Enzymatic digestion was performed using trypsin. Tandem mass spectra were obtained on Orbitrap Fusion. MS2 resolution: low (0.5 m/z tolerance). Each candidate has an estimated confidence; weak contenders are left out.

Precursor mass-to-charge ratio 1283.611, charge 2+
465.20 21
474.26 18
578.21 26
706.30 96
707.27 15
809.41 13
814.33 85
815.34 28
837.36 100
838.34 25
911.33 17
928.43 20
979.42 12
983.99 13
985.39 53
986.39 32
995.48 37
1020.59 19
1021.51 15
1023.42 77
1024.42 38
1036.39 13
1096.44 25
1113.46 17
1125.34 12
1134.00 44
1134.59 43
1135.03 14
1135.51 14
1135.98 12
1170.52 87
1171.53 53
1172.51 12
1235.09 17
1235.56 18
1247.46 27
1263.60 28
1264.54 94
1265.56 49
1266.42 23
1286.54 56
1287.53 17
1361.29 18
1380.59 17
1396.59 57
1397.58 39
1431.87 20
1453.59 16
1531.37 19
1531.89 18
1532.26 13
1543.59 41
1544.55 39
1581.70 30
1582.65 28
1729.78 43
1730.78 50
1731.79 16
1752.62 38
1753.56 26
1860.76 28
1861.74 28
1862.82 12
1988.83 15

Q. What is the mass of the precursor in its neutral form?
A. (m/z − 1.00728) × 2 = 2565.207 Da.

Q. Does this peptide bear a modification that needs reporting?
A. Yes, the peptide carries a TMTpro tag on the N-terminus and carbamidomethylation on C1.

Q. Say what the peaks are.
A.
474.26	y4
814.33	y7 +PNE
928.43	y8 +N
985.39	y9 +G
1113.46	y10 +Q
1396.59	y13 +DPA
1543.59	y14 +F
1729.78	y15 +W
1860.76	y16 +M
1988.83	y17 +Q
465.20	b1 +[TMTpro]-C[Carbamidomethyl]
578.21	b2 +I
706.30	b3 +Q
837.36	b4 +M
1023.42	b5 +W
1170.52	b6 +F
1453.59	b9 +DPA
1581.70	b10 +Q
1752.62	b12 +GN
911.33	y8-NH3
1096.44	y10-NH3
1263.60	y12-H2O
1264.54	y12-NH3
809.41	a4
707.27	b3 13C
815.34	y7 13C
838.34	b4 13C
986.39	y9 13C
1024.42	b5 13C
1171.53	b6 13C
1265.56	y12-NH3 13C
1397.58	y13 13C
1544.55	y14 13C
1582.65	b10 13C
1730.78	y15 13C
1753.56	b12 13C
1861.74	y16 13C

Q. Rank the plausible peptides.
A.
1) [TMTpro]-C[Carbamidomethyl]IQMWFDPAQGNPNEEVAR (prob. 99%)